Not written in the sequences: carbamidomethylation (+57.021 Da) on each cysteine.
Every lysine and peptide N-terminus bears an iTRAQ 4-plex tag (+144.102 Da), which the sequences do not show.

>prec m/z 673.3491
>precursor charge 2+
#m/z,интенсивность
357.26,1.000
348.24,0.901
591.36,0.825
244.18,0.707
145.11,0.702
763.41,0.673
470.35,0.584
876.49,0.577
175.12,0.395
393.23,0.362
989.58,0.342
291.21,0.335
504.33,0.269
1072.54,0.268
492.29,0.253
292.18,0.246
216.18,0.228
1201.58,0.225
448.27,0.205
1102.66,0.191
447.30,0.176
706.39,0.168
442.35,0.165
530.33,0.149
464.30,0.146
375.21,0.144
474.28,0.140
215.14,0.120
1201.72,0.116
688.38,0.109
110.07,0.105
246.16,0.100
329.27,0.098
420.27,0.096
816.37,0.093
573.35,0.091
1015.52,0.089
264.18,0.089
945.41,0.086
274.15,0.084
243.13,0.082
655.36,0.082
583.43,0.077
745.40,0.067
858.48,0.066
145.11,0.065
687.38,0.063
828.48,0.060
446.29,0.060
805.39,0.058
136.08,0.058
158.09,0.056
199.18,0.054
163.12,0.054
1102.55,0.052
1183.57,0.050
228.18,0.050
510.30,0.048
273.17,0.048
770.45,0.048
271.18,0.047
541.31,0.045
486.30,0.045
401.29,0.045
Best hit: EGPLCDELIR - fairly confident
PTMs: only the fixed ones
Calculated monoisotopic mass: 1344.6829 Da
Share of listed intensity explained: 17%
Bonds covered: 6 of 9
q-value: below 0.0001
Source protein: 116 kDa U5 small nuclear ribonucleoprotein component (Eftud2, O08810)
Location: 775-784
Residues the ladder does not order: P3-L4, C5-D6
Fragment matches:
| m/z | ion |
|---|---|
| 145.11 | intact tag |
| 175.12 | y1 |
| 1072.54 | y9 |
| 530.33 | y4 |
| 246.16 | a1 |
| 816.37 | b6 |
| 1015.52 | y8 |
| 945.41 | b7 |
| 274.15 | b1 |
| 805.39 | y6 |
| 158.09 | y1-NH3 |
| 271.18 | y2-NH3 |
| 541.31 | b4 |
| 401.29 | y3 |

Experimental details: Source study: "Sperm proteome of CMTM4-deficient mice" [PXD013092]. Sample source (organism): Mus musculus. Sample conditions: material: sperm; itraq mix: Cmtm4 knockout and wild type. The proteins underwent trypsin digestion. Instrument used: Q Exactive.